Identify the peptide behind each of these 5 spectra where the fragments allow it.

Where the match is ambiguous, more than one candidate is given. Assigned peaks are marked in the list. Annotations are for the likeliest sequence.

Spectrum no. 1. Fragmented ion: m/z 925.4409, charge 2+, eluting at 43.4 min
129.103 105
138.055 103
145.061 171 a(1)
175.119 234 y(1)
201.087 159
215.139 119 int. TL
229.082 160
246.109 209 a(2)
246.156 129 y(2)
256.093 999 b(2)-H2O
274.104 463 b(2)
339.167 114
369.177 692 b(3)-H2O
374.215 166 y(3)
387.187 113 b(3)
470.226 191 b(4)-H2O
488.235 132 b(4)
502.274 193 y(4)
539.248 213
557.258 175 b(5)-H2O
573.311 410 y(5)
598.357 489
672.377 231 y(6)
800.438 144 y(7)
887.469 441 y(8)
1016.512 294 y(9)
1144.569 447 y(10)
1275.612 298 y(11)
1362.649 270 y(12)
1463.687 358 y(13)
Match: [+57.0215]-DTLTSMQESQVAQQAR (70%)

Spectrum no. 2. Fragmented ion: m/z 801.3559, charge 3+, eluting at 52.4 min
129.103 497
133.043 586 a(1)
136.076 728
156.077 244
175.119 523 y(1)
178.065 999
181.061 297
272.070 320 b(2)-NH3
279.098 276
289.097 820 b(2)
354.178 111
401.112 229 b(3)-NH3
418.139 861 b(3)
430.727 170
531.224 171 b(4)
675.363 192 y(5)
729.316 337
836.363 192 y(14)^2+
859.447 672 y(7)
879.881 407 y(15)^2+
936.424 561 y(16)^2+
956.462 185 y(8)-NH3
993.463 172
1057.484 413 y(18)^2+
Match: C[+57.0215]QEILSVDC[+57.0215]STNNPSQMQLR and a sodium ion in place of a proton (+21.982 Da), position not fixed by the fragments (40%)

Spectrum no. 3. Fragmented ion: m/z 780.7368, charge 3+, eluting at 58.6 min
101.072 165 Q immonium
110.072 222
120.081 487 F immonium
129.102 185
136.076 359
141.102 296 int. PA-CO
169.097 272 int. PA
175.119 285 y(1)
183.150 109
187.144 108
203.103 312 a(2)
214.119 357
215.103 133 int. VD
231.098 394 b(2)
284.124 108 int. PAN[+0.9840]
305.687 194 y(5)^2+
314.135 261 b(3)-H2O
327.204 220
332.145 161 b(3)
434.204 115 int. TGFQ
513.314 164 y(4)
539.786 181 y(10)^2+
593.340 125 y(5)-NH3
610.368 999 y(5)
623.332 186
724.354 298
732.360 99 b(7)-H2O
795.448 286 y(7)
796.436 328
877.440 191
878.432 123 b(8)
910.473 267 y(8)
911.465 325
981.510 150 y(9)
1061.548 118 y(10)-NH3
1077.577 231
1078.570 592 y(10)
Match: TETITGFQVDAVPAN[+0.9840]GQPPIQR (85%)
Formula: C102H162N28O35
Taxon: Equus caballus

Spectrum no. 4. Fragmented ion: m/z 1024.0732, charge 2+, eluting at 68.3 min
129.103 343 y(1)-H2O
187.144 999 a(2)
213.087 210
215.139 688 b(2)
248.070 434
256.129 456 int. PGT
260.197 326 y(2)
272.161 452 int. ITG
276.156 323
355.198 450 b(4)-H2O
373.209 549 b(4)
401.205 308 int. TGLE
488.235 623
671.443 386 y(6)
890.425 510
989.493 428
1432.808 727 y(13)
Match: TITGLEPGTEYTIQVIAIK (90%)
Formula: C93H155N21O30
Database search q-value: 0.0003
Taxon: Equus caballus

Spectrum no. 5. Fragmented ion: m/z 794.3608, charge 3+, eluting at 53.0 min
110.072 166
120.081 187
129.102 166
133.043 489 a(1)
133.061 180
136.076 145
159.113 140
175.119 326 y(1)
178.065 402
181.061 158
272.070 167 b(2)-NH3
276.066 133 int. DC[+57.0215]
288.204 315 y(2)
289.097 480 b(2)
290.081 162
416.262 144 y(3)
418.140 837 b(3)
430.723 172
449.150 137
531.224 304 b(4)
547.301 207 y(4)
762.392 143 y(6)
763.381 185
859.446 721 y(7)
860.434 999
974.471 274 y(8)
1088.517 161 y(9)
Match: C[+57.0215]QEILSVDC[+57.0215]STNN[+0.9840]PSQMQLR (55%); C[+57.0215]QEILSVDC[+57.0215]STNNPSQ[+0.9840]MQLR (35%)
Positional isomers that this scan does not fully resolve.
Taxon: Equus caballus

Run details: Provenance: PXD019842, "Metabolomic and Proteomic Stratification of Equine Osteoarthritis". The sample under study is from Equus caballus. Digestion protease: trypsin. Data were collected on Q Exactive.